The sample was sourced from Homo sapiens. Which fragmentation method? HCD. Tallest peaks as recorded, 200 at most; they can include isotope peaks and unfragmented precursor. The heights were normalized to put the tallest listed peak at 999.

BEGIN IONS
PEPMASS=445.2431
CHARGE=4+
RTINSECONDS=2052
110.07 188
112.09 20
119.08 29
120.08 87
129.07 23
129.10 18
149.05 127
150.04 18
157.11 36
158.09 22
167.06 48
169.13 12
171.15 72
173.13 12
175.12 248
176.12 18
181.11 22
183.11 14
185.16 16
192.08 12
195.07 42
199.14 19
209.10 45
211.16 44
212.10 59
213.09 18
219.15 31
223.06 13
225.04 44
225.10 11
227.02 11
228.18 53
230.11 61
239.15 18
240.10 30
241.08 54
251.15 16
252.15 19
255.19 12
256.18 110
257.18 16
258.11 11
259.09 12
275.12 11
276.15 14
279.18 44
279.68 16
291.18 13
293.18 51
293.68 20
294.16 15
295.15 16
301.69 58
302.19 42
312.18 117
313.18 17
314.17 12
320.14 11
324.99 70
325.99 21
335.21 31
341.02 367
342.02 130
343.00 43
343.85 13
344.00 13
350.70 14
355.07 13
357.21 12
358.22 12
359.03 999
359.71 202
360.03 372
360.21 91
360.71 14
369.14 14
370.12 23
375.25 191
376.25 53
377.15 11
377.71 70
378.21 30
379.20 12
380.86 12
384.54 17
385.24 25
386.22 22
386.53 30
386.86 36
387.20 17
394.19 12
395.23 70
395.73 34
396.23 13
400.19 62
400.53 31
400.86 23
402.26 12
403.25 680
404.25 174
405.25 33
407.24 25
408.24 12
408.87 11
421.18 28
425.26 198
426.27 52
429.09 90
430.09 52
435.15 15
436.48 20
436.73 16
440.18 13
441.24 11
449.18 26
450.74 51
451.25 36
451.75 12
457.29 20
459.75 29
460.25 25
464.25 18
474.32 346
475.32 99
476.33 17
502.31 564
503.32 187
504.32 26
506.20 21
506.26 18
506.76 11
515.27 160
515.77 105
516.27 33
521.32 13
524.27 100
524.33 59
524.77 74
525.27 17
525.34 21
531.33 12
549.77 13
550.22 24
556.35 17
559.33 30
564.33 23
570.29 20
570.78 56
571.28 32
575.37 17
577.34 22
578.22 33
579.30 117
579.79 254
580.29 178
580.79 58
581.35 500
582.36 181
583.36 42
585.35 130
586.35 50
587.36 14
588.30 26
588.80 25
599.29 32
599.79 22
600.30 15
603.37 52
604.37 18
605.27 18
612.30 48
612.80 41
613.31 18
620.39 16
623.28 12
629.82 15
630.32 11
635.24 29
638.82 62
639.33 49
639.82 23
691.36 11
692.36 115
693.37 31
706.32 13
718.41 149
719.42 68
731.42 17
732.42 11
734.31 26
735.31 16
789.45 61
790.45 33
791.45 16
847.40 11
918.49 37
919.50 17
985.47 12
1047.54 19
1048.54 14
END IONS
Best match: RVFVTQEEAHGVLHR [99%]
Chemical formula: C78H124N26O22
Mass error: +2.8 ppm
Explained intensity: 62%
Bond coverage: 13 of 14
Protein match: Coagulation factor VII (F7, P08709)
Residues: 43-57
Species: Homo sapiens
Measured neutral mass: 1776.943 Da
Peak labels: 175.12 -> y1, 312.18 -> y2, 425.26 -> y3, 524.33 -> y4, 581.35 -> y5, 291.18 -> y5^2, 718.41 -> y6, 359.71 -> y6^2, 789.45 -> y7, 395.23 -> y7^2, 918.49 -> y8, 459.75 -> y8^2, 1047.54 -> y9, 524.27 -> y9^2, 588.30 -> y10^2, 638.82 -> y11^2, 256.18 -> b2, 403.25 -> b3, 502.31 -> b4, 603.37 -> b5, 302.19 -> b5^2, 731.42 -> b6, 157.11 -> y1-H2O, 158.09 -> y1-NH3, 295.15 -> y2-NH3, 408.24 -> y3-NH3, 564.33 -> y5-NH3, 450.74 -> y8-H2O^2, 515.27 -> y9-H2O^2, 579.30 -> y10-H2O^2, 579.79 -> y10-NH3^2, 629.82 -> y11-H2O^2, 239.15 -> b2-NH3, 120.08 -> b2-NH3^2, 385.24 -> b3-H2O, 386.22 -> b3-NH3, 585.35 -> b5-H2O, 293.18 -> b5-H2O^2, 357.21 -> b6-H2O^2, 228.18 -> a2, 375.25 -> a3, 474.32 -> a4, 575.37 -> a5, 181.11 -> int AH-CO, 209.10 -> int AH, 212.10 -> int TQ-H2O, 230.11 -> int TQ, 240.10 -> int QE-H2O, 241.08 -> int EE-H2O, 251.15 -> int LH, 258.11 -> int QE, 259.09 -> int EE, 407.24 -> int HGVL, 110.07 -> imm(H), 112.09 -> imm(R-NH3), 176.12 -> y1 13C, 257.18 -> b2 13C, 293.68 -> b5-H2O^2 13C, 313.18 -> y2 13C, 360.21 -> y6^2 13C, 360.71 -> y6^2 13C2, 376.25 -> a3 13C, 395.73 -> y7^2 13C, 396.23 -> y7^2 13C2, 404.25 -> b3 13C, 405.25 -> b3 13C2, 426.27 -> y3 13C, 451.25 -> y8-H2O^2 13C, 451.75 -> y8-H2O^2 13C2, 460.25 -> y8^2 13C, 475.32 -> a4 13C, 476.33 -> a4 13C2, 503.32 -> b4 13C, 504.32 -> b4 13C2, 515.77 -> y9-H2O^2 13C, 516.27 -> y9-H2O^2 13C2, 524.77 -> y9^2 13C, 525.34 -> y4 13C, 580.29 -> y10-NH3^2 13C, 580.79 -> y10-NH3^2 13C2, 582.36 -> y5 13C, 583.36 -> y5 13C2, 586.35 -> b5-H2O 13C, 587.36 -> b5-H2O 13C2, 588.80 -> y10^2 13C, 604.37 -> b5 13C, 630.32 -> y11-H2O^2 13C, 639.33 -> y11^2 13C, 639.82 -> y11^2 13C2, 719.42 -> y6 13C, 732.42 -> b6 13C, 790.45 -> y7 13C, 919.50 -> y8 13C, 1048.54 -> y9 13C